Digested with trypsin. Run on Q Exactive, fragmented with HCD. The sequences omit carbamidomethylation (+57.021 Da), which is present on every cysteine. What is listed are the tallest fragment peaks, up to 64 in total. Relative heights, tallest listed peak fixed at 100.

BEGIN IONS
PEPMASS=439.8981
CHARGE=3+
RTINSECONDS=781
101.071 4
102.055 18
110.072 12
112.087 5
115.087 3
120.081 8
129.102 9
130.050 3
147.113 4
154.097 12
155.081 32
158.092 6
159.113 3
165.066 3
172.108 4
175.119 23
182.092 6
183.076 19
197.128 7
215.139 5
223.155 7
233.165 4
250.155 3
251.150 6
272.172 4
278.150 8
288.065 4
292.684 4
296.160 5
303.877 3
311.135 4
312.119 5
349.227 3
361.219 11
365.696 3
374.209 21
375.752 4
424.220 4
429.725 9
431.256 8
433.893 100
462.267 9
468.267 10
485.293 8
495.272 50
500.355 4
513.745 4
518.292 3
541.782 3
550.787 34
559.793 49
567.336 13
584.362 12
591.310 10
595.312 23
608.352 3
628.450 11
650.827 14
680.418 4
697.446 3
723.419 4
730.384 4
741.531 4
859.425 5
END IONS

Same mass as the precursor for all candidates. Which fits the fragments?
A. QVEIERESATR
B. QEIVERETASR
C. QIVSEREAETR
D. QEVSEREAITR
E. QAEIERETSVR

E = QAEIERETSVR. The b and y ions that match come to 2 for A, 2 for B, 2 for C, 2 for D and 9 for E.

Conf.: 99%
Fragment assignments:
101.071	a1
102.055	imm(E)
112.087	imm(R-NH3)
158.092	y1-NH3
172.108	a2
175.119	y1
182.092	b2-H2O
183.076	b2-NH3
296.160	y5(2+)
311.135	b3-H2O
312.119	b3-NH3
361.219	y3
365.696	y6-NH3(2+)
374.209	y6(2+)
424.220	b4-H2O
429.725	y7-H2O(2+)
433.893	parent-H2O(3+)
462.267	y4
495.272	y8(2+)
513.745	b9-H2O(2+)
550.787	y9-H2O(2+)
559.793	y9(2+)
591.310	y5
595.312	y10(2+)
730.384	y6-NH3
859.425	y7-NH3